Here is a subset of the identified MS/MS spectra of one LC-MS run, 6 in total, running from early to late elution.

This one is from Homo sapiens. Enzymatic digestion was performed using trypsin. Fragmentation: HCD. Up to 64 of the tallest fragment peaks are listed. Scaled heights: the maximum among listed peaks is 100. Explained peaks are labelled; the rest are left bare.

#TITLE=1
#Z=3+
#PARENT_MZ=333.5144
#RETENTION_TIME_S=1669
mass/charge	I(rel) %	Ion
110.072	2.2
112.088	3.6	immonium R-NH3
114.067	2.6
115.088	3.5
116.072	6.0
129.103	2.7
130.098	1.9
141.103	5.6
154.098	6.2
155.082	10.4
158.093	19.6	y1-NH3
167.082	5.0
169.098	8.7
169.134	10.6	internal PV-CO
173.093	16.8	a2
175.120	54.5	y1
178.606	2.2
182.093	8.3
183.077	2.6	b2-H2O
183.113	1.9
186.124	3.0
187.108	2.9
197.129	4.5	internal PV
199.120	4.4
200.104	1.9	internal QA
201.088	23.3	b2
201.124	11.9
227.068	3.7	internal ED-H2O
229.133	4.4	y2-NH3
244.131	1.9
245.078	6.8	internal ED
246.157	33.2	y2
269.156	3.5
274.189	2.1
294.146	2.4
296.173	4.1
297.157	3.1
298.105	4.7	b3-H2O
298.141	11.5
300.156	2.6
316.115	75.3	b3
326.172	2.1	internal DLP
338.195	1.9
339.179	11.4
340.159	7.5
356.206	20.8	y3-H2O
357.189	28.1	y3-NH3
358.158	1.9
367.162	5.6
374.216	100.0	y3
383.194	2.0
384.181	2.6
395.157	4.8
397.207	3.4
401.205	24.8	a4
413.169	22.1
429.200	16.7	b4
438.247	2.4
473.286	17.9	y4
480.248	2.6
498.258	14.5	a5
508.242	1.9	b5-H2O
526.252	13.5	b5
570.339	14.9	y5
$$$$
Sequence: AEDLPVQAR
Estimated probability: 99%
Mods: none
Elemental formula: C42H71N13O15

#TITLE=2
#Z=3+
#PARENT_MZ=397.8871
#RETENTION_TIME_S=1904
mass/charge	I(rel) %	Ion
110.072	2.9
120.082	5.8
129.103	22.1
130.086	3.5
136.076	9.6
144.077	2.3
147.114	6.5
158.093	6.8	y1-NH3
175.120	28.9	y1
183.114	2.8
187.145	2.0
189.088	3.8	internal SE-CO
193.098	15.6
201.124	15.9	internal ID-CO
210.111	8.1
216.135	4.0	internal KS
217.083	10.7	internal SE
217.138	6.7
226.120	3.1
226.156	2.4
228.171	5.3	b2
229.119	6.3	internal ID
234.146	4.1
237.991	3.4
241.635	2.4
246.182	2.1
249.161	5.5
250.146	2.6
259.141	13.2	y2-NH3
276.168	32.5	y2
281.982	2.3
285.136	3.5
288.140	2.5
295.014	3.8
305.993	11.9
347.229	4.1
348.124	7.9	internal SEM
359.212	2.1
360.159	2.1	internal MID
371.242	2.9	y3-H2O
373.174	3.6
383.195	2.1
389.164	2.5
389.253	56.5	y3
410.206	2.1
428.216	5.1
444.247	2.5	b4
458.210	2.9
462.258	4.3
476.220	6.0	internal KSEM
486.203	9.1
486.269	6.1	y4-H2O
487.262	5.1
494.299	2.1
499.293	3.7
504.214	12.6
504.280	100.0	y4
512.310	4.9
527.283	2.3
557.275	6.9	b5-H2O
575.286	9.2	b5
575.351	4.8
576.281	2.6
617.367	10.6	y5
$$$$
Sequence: VKSEMIDITR
Estimated probability: 98%
Mods: none
Elemental formula: C50H90N14O17S

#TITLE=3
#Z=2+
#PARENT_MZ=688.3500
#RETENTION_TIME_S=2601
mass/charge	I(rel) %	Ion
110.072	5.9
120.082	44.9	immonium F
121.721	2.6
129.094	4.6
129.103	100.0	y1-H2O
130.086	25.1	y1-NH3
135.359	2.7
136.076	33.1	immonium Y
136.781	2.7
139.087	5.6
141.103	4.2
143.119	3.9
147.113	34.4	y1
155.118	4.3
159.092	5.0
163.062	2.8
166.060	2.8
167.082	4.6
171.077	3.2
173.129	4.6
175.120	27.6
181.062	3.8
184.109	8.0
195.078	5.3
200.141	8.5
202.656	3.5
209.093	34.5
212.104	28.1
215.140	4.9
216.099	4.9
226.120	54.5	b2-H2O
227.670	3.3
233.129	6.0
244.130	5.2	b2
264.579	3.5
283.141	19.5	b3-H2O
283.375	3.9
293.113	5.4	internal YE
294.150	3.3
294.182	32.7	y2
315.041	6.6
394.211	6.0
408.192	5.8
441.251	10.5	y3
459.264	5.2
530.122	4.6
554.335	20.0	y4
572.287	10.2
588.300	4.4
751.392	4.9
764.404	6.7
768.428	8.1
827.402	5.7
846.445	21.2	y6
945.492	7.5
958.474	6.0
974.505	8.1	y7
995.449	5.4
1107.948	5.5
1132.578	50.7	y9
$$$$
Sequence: DKGTQYELFFK
Estimated probability: 99%
Mods: none
Elemental formula: C65H94N14O19

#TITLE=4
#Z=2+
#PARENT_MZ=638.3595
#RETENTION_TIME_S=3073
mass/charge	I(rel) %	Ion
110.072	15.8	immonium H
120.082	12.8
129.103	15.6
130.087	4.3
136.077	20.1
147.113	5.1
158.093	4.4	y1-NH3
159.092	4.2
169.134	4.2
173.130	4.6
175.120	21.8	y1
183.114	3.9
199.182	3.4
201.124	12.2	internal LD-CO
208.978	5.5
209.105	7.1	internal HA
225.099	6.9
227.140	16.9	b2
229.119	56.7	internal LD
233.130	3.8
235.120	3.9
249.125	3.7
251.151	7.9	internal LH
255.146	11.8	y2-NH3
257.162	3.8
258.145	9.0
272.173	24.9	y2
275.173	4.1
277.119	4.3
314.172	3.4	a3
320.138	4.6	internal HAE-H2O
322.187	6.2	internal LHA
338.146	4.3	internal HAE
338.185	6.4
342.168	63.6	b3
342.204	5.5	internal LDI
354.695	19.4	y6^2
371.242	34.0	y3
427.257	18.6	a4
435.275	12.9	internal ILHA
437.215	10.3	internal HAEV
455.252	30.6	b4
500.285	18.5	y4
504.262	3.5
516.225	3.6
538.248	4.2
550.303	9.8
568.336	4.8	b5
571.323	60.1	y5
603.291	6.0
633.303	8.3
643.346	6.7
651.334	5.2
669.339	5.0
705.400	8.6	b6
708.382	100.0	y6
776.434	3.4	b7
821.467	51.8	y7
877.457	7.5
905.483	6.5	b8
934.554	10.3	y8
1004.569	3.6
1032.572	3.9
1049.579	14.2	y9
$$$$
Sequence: [Acetyl]-ALDILHAEVPR
Estimated probability: 99%
Mods: acetylation on the N-terminus
Elemental formula: C57H94N16O17

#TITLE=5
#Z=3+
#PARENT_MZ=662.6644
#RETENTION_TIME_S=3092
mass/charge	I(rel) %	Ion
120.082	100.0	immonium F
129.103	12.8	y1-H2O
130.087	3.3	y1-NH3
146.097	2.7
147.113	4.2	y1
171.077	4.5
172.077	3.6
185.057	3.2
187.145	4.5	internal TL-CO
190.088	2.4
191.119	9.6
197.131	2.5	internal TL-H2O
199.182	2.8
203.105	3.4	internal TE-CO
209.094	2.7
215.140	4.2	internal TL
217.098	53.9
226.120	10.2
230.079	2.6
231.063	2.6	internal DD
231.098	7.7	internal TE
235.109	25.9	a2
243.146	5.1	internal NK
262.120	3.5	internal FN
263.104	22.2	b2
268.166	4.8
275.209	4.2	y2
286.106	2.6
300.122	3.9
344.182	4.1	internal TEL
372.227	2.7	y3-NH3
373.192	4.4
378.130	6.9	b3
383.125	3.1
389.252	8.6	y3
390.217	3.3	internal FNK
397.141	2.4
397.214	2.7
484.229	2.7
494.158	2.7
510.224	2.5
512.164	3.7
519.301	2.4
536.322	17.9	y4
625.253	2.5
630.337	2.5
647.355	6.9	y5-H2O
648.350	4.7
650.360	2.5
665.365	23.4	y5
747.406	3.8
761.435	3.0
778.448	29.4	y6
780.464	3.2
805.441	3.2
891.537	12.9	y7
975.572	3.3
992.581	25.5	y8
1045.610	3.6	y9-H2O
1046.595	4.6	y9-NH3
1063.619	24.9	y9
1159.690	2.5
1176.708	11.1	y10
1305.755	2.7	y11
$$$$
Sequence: FDDN[Deamidated]STELATLIEFNKK
Estimated probability: 95%
Mods: deamidation on N4
Elemental formula: C88H136N20O32

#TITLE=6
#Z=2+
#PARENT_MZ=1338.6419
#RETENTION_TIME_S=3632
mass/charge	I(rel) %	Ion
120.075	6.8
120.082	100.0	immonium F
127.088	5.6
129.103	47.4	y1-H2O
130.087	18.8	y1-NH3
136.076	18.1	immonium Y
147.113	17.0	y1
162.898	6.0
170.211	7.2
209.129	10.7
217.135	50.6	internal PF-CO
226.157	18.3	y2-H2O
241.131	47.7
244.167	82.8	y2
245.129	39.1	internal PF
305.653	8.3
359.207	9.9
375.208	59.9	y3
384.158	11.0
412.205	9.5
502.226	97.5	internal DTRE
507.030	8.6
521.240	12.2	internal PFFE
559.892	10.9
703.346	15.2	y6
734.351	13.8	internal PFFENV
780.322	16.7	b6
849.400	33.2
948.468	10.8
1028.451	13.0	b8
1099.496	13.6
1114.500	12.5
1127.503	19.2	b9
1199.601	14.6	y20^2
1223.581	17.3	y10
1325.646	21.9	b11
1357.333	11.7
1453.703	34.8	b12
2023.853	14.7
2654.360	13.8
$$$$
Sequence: YDTREDFTVVVQPFFENVDMPK
Estimated probability: 99%
Mods: none
Elemental formula: C122H178N28O38S